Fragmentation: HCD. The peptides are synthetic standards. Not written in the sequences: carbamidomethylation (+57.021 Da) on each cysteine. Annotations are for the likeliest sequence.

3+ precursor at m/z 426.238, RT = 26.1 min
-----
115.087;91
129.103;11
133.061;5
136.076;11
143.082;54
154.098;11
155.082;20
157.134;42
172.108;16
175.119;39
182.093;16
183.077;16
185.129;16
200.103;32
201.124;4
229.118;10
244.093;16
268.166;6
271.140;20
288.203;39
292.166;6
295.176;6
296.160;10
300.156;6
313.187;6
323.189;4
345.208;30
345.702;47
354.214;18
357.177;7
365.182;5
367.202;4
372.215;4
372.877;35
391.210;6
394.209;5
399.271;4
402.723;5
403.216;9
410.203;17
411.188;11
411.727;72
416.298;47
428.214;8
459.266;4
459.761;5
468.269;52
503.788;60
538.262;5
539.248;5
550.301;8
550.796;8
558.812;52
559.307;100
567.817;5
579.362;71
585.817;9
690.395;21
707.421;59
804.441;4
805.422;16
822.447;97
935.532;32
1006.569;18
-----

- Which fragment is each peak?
  y1 +R (175.119) | y2 +L (288.203) | y3 +K (416.298) | y4 +Y (579.362) | y5 +Q (707.421) | y5++ (354.214) | y6 +D (822.447) | y6++ (411.727) | y7 +L (935.532) | y7++ (468.269) | y8 +A (1006.569) | y8++ (503.788) | y9++ +Q (567.817) | b2 +AA (143.082) | b3 +Q (271.140) | y3-NH3 (399.271) | y5-NH3 (690.395) | y5-NH3++ (345.702) | y6-H2O (804.441) | y6-NH3 (805.422) | y6-H2O++ (402.723) | y6-NH3++ (403.216) | y7-H2O++ (459.266) | y7-NH3++ (459.761) | y9-H2O++ (558.812) | y9-NH3++ (559.307) | a2 (115.087) | internal-AL-CO (157.134) | internal-AQ-CO (172.108) | internal-AL (185.129) | internal-AQ (200.103) | internal-LD-CO (201.124) | internal-LD (229.118) | internal-DQ (244.093) | internal-YK (292.166) | internal-ALD (300.156) | internal-QAL (313.187) | internal-LDQ (357.177) | internal-QALD (428.214) | Y immonium (136.076)

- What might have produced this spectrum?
  AAQALDQYKLR (99%)

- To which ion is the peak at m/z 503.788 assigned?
  Ion: y8++. m/z: 503.788. Corresponds to the last 8 residues (ALDQYKLR), charge 2+.